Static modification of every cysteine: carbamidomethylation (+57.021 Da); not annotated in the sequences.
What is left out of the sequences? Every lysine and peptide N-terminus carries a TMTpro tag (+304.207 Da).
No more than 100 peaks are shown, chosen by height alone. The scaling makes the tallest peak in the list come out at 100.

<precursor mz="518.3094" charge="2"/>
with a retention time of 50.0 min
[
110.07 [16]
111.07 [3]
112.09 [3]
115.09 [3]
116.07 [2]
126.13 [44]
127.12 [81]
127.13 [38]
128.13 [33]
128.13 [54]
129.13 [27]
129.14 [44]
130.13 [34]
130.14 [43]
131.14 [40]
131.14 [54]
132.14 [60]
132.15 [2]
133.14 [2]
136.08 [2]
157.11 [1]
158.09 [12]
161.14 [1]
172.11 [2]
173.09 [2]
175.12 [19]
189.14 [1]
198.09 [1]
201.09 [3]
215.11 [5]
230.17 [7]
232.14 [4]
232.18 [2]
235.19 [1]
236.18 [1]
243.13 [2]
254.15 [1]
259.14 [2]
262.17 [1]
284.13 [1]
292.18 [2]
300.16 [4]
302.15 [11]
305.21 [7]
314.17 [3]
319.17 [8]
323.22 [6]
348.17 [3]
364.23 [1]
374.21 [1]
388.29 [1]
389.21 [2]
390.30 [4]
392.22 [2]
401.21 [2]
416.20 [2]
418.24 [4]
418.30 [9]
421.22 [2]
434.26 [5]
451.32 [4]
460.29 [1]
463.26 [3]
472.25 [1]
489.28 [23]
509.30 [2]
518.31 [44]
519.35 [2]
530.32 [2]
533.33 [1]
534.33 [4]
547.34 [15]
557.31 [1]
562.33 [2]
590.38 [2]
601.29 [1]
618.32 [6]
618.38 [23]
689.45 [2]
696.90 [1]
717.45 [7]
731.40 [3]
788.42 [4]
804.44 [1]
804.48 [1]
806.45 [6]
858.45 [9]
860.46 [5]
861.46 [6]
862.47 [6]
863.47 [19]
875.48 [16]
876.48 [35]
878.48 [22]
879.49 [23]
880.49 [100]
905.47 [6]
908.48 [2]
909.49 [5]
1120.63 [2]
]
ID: LEAVSGR
Assignment confidence: 0.99
Mods: only the fixed ones
Monoisotopic mass: 1034.6045 Da
From protein: Matrilin-1 (Matn1, P51942)
Taxon: Mus musculus
Neutral mass: 1034.604 Da
Matched peaks:
  127.12 reporter
  132.14 reporter
  128.13 reporter
  131.14 reporter
  129.14 reporter
  126.13 reporter
  518.31 precursor²⁺
  130.14 reporter
  131.14 reporter
  127.13 reporter
  130.13 reporter
  128.13 reporter
  129.13 reporter
  489.28 y5
  618.38 b3
  175.12 y1
  547.34 b2
  158.09 y1-NH3
  302.15 y3-NH3
  418.30 b1
  319.17 y3
  305.21 tag ion
  717.45 b4
  618.32 y6
  215.11 y2-NH3
  232.14 y2
  418.24 y4
  390.30 a1
  300.16 EAV internal
  112.09 immonium R-NH3
  590.38 a3
  401.21 y4-NH3
  689.45 a4
  132.15 reporter
  133.14 reporter
  509.30 precursor-H2O²⁺
  472.25 y5-NH3
  804.48 b5
  601.29 y6-NH3
  157.11 y1-H2O

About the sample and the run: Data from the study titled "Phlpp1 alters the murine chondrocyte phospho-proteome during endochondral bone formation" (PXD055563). The sample material stems from Mus musculus. Recorded for this sample: material: chondrocytes; extract: total protein (unenriched); fraction: 02. Proteins were subjected to digestion with trypsin. Instrument = Orbitrap Fusion Lumos.